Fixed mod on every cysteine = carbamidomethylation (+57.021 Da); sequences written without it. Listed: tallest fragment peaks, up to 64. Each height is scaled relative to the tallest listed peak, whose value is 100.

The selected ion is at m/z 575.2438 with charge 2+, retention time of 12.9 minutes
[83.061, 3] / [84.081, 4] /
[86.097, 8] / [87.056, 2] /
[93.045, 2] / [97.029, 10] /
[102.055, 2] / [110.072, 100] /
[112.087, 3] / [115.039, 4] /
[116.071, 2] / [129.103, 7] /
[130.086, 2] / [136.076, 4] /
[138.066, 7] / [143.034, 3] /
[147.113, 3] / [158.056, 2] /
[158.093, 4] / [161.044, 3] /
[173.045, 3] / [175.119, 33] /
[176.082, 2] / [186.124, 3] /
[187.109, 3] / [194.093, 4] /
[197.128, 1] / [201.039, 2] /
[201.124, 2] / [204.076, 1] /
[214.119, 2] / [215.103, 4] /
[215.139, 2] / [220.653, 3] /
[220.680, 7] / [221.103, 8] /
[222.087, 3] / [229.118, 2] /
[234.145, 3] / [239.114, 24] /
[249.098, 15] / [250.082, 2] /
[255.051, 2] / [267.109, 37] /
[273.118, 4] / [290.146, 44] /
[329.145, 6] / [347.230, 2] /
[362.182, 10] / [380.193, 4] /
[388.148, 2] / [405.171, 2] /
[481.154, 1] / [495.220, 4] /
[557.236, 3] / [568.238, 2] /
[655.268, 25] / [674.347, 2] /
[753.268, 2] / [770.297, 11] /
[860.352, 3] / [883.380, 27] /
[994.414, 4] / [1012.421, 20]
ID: HEIDSYDDR
Confidence: 99%
Could also be: none close
Mass error: -0.3 ppm | Matched intensity: 76% | Cleavages seen: 8 of 8 | Measured neutral mass: 1148.473 Da | Residues the ladder does not order: none
Annotation: y1 = 175.119, y2 = 290.146, y3 = 405.171, y4 = 568.238, y5 = 655.268, y6 = 770.297, y7 = 883.380, y8 = 1012.421, b2 = 267.109, b3 = 380.193, b4 = 495.220, y1-NH3 = 158.093, y2-NH3 = 273.118, y3-NH3 = 388.148, y6-NH3 = 753.268, y8-H2O = 994.414, b2-H2O = 249.098, b3-H2O = 362.182, a2 = 239.114, internal ID-CO = 201.124, internal ID = 229.118, internal DSYD = 481.154, imm L/I = 86.097, imm E = 102.055, imm H = 110.072, imm R-NH3 = 112.087, imm Y = 136.076

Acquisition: The proteins had been digested by trypsin. The fragmentation method was HCD, and the measurements were made on Q Exactive HF.